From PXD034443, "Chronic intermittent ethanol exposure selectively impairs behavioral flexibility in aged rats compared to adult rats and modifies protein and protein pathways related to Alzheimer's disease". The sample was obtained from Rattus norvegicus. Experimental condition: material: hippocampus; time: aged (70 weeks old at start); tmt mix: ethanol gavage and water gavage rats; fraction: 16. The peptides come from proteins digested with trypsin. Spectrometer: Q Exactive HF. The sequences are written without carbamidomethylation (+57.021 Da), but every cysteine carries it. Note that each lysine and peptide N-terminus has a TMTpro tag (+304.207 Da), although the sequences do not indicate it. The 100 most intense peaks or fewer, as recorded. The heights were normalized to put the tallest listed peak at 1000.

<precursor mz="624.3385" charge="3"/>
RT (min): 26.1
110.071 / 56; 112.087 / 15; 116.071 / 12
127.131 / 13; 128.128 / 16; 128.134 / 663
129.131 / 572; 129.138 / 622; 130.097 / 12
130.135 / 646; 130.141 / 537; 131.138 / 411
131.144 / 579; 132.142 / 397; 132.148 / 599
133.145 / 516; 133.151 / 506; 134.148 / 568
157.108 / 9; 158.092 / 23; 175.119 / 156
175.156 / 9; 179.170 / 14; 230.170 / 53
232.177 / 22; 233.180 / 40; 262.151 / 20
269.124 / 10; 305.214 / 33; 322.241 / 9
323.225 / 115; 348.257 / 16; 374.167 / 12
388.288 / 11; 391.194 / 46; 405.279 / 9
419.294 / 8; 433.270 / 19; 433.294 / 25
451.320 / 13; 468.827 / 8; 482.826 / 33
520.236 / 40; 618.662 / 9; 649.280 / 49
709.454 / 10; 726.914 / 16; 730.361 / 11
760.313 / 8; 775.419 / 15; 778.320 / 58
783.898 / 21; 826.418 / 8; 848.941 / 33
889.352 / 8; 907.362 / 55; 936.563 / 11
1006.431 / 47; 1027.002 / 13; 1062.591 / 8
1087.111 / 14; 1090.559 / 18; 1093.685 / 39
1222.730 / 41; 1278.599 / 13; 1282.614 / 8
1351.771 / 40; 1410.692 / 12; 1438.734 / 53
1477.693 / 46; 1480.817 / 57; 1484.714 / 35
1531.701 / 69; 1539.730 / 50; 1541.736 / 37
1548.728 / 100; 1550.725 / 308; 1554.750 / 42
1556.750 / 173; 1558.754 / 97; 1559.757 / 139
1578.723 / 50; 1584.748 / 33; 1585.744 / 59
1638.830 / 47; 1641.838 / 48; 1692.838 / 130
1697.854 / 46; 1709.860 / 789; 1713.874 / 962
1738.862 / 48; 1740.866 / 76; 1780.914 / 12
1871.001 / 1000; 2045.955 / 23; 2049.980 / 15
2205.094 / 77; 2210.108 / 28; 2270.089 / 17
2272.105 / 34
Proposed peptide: QKVEEEESER
Est. probability: 90%
Modifications: only the fixed ones; Chemical formula: C66[13C]14H133N17[15N]4O29; Calculated monoisotopic mass: 1869.9929 Da; Bonds covered: 8 of 9; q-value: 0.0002; Neutral mass: 1869.994 Da
Annotated peaks: 112.087 imm(R-NH3), 127.131 tag reporter, 128.128 tag reporter, 128.134 tag reporter, 129.131 tag reporter, 129.138 tag reporter, 130.135 tag reporter, 130.141 tag reporter, 131.138 tag reporter, 131.144 tag reporter, 132.142 tag reporter, 132.148 tag reporter, 133.145 tag reporter, 133.151 tag reporter, 134.148 tag reporter, 157.108 y1-H2O, 158.092 y1-NH3, 175.119 y1, 305.214 intact tag, 374.167 y3-NH3, 391.194 y3, 405.279 a1, 433.270 b1, 433.294 b2++, 482.826 b3++, 520.236 y4, 649.280 y5, 760.313 y6-H2O, 775.419 b8-H2O++, 778.320 y6, 848.941 b9++, 889.352 y7-H2O, 907.362 y7, 1006.431 y8, 1093.685 b4, 1222.730 b5, 1351.771 b6, 1438.734 y9, 1480.817 b7, 1871.001 p